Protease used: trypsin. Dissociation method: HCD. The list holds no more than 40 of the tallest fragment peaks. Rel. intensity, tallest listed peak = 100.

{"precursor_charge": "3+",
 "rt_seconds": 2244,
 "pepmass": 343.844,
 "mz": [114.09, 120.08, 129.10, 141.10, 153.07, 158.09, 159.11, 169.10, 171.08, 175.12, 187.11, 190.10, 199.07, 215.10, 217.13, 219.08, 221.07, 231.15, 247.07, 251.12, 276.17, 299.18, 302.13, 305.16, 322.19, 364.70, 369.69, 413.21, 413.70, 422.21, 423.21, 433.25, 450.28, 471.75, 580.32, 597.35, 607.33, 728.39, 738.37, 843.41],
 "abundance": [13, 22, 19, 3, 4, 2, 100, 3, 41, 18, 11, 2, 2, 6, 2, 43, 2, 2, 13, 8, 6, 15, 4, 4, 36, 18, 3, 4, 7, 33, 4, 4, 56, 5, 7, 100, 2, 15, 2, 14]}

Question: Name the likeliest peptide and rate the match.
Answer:
- SVDMFKFR: 99%

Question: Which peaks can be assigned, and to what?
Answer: 175.12 [y1], 322.19 [y2], 450.28 [y3], 597.35 [y4], 299.18 [y4(2+)], 728.39 [y5], 364.70 [y5(2+)], 843.41 [y6], 422.21 [y6(2+)], 471.75 [y7(2+)], 187.11 [b2], 302.13 [b3], 158.09 [y1-NH3], 305.16 [y2-NH3], 433.25 [y3-NH3], 217.13 [y3-NH3(2+)], 580.32 [y4-NH3], 413.21 [y6-H2O(2+)], 413.70 [y6-NH3(2+)], 169.10 [b2-H2O], 159.11 [a2], 215.10 [int(VD)], 219.08 [int(DM-CO)], 247.07 [int(DM)], 276.17 [int(FK)], 120.08 [imm(F)]

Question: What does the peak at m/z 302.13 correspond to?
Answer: Ion: b3. m/z: 302.13. Corresponds to the first 3 residues (SVD), charge 1+.